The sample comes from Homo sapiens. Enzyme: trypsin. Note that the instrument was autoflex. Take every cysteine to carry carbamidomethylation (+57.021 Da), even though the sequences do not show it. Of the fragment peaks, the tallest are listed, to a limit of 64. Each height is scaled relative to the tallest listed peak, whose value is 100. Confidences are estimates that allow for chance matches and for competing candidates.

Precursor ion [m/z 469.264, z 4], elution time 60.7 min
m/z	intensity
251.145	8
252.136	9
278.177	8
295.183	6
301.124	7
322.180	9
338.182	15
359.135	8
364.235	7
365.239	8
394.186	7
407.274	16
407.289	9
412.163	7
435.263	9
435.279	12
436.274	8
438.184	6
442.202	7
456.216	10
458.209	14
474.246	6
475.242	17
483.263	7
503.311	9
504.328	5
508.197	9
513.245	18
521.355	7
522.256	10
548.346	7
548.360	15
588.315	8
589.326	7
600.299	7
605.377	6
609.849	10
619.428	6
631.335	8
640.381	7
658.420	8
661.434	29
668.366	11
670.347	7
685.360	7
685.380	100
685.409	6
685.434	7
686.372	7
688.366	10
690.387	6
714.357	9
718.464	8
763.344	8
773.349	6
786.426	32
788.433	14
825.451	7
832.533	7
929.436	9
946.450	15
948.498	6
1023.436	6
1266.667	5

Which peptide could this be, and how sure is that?
LALHLLLGPCTPIHYR 0.99

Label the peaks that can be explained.
338.182 → y2
364.235 → int(LHL)
407.274 → b8-H2O 2+
435.279 → b4
458.209 → y3-NH3
475.242 → y3
513.245 → y8-H2O 2+
522.256 → y8 2+
548.360 → b5
588.315 → y4
661.434 → b6
685.380 → y5
786.426 → y6
929.436 → y7-NH3
946.450 → y7

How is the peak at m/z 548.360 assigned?
The m/z 548.360 peak is b5, meaning the first 5 residues (LALHL), charge 1+.

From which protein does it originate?
Flavin-containing monooxygenase 5 (FMO5, P49326), residues 459 to 474.